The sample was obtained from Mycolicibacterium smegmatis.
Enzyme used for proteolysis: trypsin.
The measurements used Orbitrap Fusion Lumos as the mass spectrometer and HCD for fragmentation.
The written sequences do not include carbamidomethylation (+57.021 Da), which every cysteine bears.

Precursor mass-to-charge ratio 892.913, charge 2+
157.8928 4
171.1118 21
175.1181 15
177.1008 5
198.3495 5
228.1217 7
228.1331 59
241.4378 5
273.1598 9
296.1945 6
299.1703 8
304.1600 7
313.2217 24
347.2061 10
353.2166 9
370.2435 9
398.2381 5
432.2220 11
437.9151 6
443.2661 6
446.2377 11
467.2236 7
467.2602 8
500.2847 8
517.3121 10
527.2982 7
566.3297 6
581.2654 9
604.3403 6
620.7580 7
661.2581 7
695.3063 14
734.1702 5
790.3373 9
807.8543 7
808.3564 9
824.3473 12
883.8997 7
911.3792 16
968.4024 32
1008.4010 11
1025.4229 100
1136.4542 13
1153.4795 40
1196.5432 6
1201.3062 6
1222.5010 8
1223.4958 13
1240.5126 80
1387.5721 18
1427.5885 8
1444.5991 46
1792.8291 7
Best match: AVGLGFSQGGSENNYER, secure, 99%
Modifications: none; Share of listed intensity explained: 73%; Bond coverage: 15 of 16; Residues the ladder does not order: A1-V2
Matched peaks: 171.11 is b2 | 175.12 is y1 | 228.13 is b3 | 304.16 is y2 | 370.24 is a5 | 398.24 is b5 | 467.22 is y3 | 527.30 is b6-H2O | 581.27 is y4 | 620.76 is y11^2 | 695.31 is y5 | 807.85 is y15^2 | 808.36 is y15^2 13C | 824.35 is y6 | 883.90 is parent-H2O^2 | 911.38 is y7 | 968.40 is y8 | 1008.40 is y9-NH3 | 1025.42 is y9 | 1136.45 is y10-NH3 | 1153.48 is y10 | 1222.50 is y11-H2O | 1223.50 is y11-NH3 | 1240.51 is y11 | 1387.57 is y12 | 1444.60 is y13